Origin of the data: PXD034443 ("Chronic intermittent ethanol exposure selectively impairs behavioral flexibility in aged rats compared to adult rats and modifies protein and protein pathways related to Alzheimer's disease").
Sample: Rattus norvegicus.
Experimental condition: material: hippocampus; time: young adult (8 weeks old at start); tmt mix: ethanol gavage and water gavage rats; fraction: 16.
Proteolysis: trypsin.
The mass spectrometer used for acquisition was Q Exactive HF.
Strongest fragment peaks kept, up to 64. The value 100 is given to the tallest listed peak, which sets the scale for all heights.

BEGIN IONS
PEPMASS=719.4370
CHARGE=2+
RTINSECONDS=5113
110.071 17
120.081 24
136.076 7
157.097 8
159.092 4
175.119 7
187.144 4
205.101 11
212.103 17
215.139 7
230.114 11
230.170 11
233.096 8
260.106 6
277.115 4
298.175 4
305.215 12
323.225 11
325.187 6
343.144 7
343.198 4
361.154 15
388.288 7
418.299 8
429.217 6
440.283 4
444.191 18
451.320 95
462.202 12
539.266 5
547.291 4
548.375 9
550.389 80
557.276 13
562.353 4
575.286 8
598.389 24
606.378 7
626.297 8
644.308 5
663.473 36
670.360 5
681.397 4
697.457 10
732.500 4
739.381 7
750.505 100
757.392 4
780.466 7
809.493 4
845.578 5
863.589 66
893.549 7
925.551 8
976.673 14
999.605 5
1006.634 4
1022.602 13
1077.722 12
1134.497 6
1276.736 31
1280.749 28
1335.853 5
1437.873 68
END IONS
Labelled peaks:
187.144	int TL-CO
205.101	a2
212.103	int QT-H2O
215.139	int TL
230.114	int QT
233.096	b2
260.106	int MQ
305.215	intact tag
325.187	int QTL-H2O
343.144	b3-H2O
343.198	int QTL
361.154	b3
444.191	b4-H2O
451.320	y1
462.202	b4
547.291	a5
550.389	y2
557.276	b5-H2O
575.286	b5
663.473	y3
670.360	b6-H2O
732.500	y4-H2O
750.505	y4
757.392	b7-H2O
845.578	y5-H2O
863.589	y5
976.673	y6
1077.722	y7
1437.873	precursor
Proposed sequence: TMQTLLSLVK(tmtpro)
Chance of being right: 99%
Theoretical neutral mass: 1436.8597 Da
Precursor error: -0.2 ppm
Bond coverage: 8 of 9
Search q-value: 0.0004
Measured neutral mass: 1436.859 Da